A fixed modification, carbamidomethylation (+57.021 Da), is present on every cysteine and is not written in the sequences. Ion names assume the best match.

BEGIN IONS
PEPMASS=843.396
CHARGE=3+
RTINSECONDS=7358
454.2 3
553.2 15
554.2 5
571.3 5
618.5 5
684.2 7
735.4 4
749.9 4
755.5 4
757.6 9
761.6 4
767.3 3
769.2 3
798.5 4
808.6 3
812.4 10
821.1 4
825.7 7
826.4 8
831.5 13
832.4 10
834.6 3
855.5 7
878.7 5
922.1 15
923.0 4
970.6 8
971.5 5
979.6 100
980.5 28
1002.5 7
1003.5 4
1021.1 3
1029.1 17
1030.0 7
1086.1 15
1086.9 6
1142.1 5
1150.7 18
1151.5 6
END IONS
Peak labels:
618.5 y10++
757.6 y12++
878.7 y14++
922.1 y15++
979.6 y16++
1029.1 y17++
1086.1 y18++
1150.7 y19++
571.3 b5
1002.5 y8-NH3
812.4 y13-H2O++
970.6 y16-H2O++
454.2 b4-H2O
553.2 b5-H2O
Best match: EVENVDSNQFMDTHIFVTQFK
Match confidence: confident
PTMs: none | Monoisotopic mass: 2527.1689 Da | Measured neutral mass: 2527.166 Da

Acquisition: Material from Magallana gigas was analysed. Digestion protease: trypsin. The peptide ions were fragmented by CID. Low-resolution MS/MS; allow 0.5 m/z on fragment masses.